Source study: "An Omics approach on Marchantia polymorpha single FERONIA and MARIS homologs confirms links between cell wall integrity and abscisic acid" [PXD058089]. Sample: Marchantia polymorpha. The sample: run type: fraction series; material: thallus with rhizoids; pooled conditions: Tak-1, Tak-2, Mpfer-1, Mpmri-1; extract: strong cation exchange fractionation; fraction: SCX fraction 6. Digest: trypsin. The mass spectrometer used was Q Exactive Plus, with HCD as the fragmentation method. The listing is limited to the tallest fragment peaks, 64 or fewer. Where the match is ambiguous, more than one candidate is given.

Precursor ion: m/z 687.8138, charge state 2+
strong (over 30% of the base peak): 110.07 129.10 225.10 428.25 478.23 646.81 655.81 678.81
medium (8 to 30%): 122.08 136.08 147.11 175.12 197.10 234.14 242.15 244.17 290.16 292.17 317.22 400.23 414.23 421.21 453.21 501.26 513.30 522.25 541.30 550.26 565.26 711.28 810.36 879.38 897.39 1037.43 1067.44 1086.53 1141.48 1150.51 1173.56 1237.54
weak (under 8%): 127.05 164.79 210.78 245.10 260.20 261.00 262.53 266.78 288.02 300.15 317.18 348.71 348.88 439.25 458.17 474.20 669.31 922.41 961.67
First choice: HSLDEEVSPM[+15.9949]SK
Estimated probability: 0.99
PTMs: oxidation on M10
Elemental formula: C56H91N15O23S
Monoisotopic mass: 1373.6133 Da
Precursor error: -0.2 ppm
Explained intensity: 62%
Bond coverage: 9 of 11
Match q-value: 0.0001
Neutral mass: 1373.613 Da
Order not fixed by the main ion series: P9-M10
Labelled peaks: {"110.07": "imm H", "129.10": "y1-H2O", "147.11": "y1", "197.10": "a2", "225.10": "b2", "234.14": "y2", "245.10": "internal PM[+15.9949]", "414.23": "y4-CH4SO", "453.21": "b4", "478.23": "y4", "501.26": "y5-CH4SO", "565.26": "y5", "655.81": "precursor-CH4SO++", "678.81": "precursor-H2O++", "711.28": "b6", "810.36": "b7", "879.38": "b8-H2O", "897.39": "b8", "922.41": "y8", "1037.43": "y9", "1086.53": "y10-CH4SO", "1141.48": "b10", "1150.51": "y10", "1173.56": "y11-CH4SO", "1237.54": "y11"}